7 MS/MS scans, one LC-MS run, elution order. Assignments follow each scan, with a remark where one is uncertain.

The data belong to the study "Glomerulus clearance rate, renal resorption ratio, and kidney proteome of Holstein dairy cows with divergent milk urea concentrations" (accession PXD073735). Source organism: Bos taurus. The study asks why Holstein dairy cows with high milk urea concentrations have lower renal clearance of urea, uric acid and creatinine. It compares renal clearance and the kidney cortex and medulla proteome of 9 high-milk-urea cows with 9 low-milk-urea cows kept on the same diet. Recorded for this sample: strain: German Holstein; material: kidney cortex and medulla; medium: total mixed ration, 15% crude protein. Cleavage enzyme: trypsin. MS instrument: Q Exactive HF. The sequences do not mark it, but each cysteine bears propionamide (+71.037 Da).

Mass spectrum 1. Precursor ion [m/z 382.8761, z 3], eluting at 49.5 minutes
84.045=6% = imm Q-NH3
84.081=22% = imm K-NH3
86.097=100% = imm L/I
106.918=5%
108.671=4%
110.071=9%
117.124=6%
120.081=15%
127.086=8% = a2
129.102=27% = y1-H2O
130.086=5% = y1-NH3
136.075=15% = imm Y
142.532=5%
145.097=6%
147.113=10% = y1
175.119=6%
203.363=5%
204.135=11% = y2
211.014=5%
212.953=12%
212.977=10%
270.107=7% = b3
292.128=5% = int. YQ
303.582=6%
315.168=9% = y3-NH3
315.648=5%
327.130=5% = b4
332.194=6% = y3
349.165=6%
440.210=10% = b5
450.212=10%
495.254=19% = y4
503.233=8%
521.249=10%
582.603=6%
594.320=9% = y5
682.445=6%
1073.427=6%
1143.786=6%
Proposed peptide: GPN[+0.9840]GLLVYQGK
Probability: 0.95
Matched intensity: 64%
Bond coverage: 8 of 10

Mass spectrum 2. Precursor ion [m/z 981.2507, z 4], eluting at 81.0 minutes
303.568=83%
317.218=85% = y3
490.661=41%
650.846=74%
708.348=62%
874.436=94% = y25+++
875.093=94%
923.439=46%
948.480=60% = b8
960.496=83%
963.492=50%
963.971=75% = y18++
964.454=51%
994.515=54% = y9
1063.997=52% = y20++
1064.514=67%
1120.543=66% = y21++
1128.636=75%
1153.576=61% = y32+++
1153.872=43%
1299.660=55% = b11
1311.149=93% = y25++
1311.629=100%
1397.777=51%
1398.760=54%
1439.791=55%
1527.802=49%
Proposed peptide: VSM[+15.9949]KPEFLHLTPGVQLEAGGDNLGQQYHSPQEVIGK isolated at M+2
Probability: 0.55

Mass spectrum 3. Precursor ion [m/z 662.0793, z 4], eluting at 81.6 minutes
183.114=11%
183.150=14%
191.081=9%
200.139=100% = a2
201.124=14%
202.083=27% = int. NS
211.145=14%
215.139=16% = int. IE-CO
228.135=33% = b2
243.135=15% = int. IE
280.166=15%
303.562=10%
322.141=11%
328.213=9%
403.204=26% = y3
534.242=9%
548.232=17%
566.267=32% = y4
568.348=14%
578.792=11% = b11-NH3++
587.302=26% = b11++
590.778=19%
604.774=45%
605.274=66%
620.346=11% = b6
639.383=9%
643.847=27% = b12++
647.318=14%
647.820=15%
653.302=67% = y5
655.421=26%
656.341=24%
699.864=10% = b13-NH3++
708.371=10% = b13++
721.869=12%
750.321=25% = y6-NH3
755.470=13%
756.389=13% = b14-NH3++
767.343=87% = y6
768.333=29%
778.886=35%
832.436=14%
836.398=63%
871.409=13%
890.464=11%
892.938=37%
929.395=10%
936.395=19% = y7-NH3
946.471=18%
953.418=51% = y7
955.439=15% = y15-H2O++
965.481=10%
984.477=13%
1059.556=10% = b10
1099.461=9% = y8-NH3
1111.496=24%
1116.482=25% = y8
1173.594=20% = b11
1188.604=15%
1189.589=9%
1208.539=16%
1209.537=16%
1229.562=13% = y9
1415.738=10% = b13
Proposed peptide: NIIAHAPNLDNIELYWNSYNNR isolated at M+1
Probability: 0.99
Matched intensity: 49%
Bond coverage: 12 of 21

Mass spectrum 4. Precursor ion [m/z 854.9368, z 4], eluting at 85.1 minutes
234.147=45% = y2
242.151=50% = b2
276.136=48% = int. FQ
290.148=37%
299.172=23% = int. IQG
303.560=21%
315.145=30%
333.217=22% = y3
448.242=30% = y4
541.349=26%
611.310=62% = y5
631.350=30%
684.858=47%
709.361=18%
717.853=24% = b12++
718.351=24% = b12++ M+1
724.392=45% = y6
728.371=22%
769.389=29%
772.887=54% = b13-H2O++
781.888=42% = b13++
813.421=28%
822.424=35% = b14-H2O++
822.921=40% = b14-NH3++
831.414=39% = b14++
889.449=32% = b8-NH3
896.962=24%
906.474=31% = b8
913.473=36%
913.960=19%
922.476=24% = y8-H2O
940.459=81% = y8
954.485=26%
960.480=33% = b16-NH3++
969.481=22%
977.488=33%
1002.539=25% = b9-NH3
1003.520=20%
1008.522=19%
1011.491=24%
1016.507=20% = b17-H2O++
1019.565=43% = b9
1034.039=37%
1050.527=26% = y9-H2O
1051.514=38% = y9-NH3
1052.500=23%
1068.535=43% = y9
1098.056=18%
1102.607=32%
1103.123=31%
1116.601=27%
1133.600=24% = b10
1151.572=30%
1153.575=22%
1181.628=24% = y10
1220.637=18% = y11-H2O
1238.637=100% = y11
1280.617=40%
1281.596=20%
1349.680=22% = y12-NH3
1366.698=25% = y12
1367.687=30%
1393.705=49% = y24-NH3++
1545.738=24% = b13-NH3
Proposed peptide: QLLEEHGVINWDQVFQIQGLQSELYDVSK isolated at M+1
Probability: 0.95
Matched intensity: 61%
Bond coverage: 17 of 28

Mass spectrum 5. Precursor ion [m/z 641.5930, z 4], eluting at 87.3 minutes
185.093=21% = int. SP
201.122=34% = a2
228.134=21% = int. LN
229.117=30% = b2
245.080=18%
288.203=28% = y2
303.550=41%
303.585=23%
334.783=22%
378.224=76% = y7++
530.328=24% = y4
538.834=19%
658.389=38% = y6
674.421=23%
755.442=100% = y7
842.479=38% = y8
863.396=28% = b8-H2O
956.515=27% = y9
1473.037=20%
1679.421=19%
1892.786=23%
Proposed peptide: LDTM[+15.9949]GFTVLATVLDLNSPGALELR isolated at M+1
Probability: 0.90
Matched intensity: 69%
Bond coverage: 7 of 23

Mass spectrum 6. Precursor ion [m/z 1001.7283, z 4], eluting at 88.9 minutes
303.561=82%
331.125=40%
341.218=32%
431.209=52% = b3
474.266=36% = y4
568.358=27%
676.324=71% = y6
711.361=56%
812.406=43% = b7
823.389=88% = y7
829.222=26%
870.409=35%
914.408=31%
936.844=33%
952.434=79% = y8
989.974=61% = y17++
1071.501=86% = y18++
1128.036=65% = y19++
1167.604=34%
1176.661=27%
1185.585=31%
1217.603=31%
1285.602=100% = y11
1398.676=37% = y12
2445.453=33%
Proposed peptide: IMWPNGLTIDYTN[+0.9840]DLLYWADAHLGYIEFSDLEGR isolated at M+1
Probability: 0.45
Other contenders: IMWPN[+0.9840]GLTIDYTNDLLYWADAHLGYIEFSDLEGR isolated at M+1 [0.30]; IMWPNGLTIDYTNDLLYWADAHLGYIEFSDLEGR isolated at M+2 [0.15]

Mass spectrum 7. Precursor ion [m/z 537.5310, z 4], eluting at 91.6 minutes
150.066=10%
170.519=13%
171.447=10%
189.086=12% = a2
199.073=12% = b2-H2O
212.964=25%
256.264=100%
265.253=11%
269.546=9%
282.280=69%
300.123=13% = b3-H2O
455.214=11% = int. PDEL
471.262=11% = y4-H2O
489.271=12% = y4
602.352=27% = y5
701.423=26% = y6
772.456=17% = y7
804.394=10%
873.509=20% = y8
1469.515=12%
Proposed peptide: DTTPDELLSAVMTAVLQDVK isolated at M+1
Probability: 0.90
Matched intensity: 37%
Bond coverage: 5 of 19